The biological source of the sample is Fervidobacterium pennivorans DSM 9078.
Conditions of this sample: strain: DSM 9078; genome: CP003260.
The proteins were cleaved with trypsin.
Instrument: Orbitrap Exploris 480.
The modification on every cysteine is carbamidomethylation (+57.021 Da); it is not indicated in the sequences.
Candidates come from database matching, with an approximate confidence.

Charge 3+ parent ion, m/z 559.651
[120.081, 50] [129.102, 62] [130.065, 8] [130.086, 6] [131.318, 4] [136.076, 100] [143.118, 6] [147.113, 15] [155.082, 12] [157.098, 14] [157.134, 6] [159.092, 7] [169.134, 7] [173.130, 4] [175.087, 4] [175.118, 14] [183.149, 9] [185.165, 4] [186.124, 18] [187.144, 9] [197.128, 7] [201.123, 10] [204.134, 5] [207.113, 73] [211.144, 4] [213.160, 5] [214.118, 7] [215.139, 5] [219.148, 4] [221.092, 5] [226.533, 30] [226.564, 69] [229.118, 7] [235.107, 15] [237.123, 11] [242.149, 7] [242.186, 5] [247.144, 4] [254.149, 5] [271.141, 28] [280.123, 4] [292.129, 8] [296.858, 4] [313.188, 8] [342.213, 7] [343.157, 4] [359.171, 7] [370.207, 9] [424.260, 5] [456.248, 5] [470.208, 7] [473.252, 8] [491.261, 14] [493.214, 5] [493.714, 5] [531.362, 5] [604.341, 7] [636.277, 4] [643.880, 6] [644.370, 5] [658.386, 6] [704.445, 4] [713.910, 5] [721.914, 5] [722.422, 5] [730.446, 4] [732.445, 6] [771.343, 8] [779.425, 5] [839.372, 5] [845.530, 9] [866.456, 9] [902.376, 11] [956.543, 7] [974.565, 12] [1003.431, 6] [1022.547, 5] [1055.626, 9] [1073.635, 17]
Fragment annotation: {"y1": 147.113, "y2": 204.134, "y4": 491.261, "y5": 604.341, "y6": 732.445, "y7": 845.530, "y8": 974.565, "y9": 1073.635, "y11(2+)": 643.880, "y13(2+)": 721.914, "b2": 235.107, "b3": 292.129, "y1-H2O": 129.102, "y1-NH3": 130.086, "y2-H2O": 186.124, "y4-H2O": 473.252, "y8-H2O": 956.543, "y9-H2O": 1055.626, "a2": 207.113, "internal GVN": 271.141, "internal VNV": 313.188, "internal GVNV": 370.207, "imm Y": 136.076, "imm W": 159.092, "y13(2+)+i": 722.422}
Rank 1: AYGVNVVEIKLPW[Trp->Kynurenin]GK
Estimated confidence: good
Modified residues: oxidation to kynurenine on W13
Molecular formula: C79H125N19O21
Calculated monoisotopic mass: 1675.9297 Da
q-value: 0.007
Species: Fervidobacterium pennivorans
Order taken from the database: A1-Y2, N5-V6, P12-W13